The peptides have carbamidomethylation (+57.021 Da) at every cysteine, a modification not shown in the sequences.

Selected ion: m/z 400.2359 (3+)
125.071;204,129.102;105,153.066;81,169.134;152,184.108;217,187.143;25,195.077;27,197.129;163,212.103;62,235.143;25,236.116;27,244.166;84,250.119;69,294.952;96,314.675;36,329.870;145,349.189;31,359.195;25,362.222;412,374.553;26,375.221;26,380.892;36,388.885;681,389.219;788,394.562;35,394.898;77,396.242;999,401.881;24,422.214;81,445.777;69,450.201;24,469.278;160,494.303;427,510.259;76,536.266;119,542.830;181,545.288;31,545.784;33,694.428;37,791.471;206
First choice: NPPVPPKPQPK (secure)
Modifications: none | Molecular formula: C56H91N15O14 | Calculated monoisotopic mass: 1197.6870 Da | Mass error: -0.9 ppm | Backbone bonds with an ion: 7 of 10 | Protein: Activity-dependent neuroprotector homeobox protein (ADNP, Q9H2P0) | Precursor neutral mass: 1197.686 Da | Residues the ladder does not order: P6-K7, P8-Q9, P10-K11
Fragment annotation: 129.102 is y1-H2O; 169.134 is internal PV-CO; 184.108 is a2; 195.077 is b2-NH3; 197.129 is internal PV; 212.103 is b2; 235.143 is y4^2; 244.166 is y2; 329.870 is y9^3; 362.222 is y10^3; 394.562 is precursor-NH3^3; 396.242 is y7^2; 445.777 is y8^2; 469.278 is y4; 494.303 is y9^2; 542.830 is y10^2; 694.428 is y6; 791.471 is y7

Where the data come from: Organism of origin: Homo sapiens. The technique used to fragment the peptides was HCD.